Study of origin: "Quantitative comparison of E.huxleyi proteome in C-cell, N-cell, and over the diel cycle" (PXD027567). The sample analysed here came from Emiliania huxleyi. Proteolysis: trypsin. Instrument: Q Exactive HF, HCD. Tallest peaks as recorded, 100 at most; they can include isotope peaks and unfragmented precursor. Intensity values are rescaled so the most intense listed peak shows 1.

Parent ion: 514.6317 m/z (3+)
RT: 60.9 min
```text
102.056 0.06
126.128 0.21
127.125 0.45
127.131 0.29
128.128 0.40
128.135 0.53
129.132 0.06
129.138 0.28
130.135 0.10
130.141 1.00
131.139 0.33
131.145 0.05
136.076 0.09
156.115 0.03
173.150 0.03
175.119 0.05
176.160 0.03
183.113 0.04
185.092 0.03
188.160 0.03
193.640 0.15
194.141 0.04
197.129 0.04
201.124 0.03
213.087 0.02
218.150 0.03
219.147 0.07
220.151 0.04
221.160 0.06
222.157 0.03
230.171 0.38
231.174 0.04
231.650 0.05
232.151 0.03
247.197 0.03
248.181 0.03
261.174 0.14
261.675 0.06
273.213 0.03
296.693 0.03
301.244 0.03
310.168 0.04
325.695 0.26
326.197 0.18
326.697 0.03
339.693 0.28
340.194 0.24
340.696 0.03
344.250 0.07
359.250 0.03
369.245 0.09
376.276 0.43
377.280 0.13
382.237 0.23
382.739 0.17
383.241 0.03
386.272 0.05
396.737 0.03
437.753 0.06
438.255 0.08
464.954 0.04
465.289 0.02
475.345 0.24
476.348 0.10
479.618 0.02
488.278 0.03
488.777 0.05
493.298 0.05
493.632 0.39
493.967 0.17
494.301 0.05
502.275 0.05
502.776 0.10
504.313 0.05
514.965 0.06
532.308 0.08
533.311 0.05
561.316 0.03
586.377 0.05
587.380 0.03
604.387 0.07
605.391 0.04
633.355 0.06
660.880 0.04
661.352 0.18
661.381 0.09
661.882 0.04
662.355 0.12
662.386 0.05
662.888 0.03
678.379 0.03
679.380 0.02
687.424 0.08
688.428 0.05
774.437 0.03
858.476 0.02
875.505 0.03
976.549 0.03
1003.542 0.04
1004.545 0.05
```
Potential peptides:
- (+229.16)-RYEIM(+15.99)EVK(+229.16) (prob. 0.99)
Mods: a TMT 6/10/11-plex tag on the N-terminus, oxidation on M5 and a TMT 6/10/11-plex tag on K8; Formula: C63[13C]8H118N14[15N]2O19S; Theoretical neutral mass: 1540.8689 Da; Intensity explained: 65%; Bond coverage: 5 of 7; Residues the ladder does not order: Y2-E3, I4-M5
Peak labels: tag reporter (130.14) | tag reporter (128.14) | tag reporter (127.13) | y1 (376.28) | tag reporter (128.13) | whole tag (230.17) | tag reporter (131.14) | tag reporter (127.13) | tag reporter (129.14) | b3++ (339.69) | y2 (475.35) | b3++ isotope (340.19) | tag reporter (126.13) | b3-NH3 (661.35) | b1++ (193.64) | y1 isotope (377.28) | b3-NH3 isotope (662.36) | tag reporter (130.14) | y2 isotope (476.35) | imm. Y (136.08) | y4-CH4SO (687.42) | b2-NH3 (532.31) | y3 (604.39) | imm. E (102.06) | tag reporter (129.13) | tag reporter (131.15) | y3-H2O (586.38) | precursor-CH4SO+++ (493.30) | b6-CH4SO isotope (1004.55) | y4-CH4SO isotope (688.43) | b1 (386.27) | b2-NH3 isotope (533.31) | whole tag isotope (231.17) | b6-CH4SO (1003.54) | y3 isotope (605.39) | b1++ isotope (194.14) | y3-H2O isotope (587.38) | b3 (678.38) | y6-H2O++ (488.28) | b3++ 2nd isotope (340.70) | b4-NH3 (774.44) | y1-NH3 (359.25) | b3 isotope (679.38)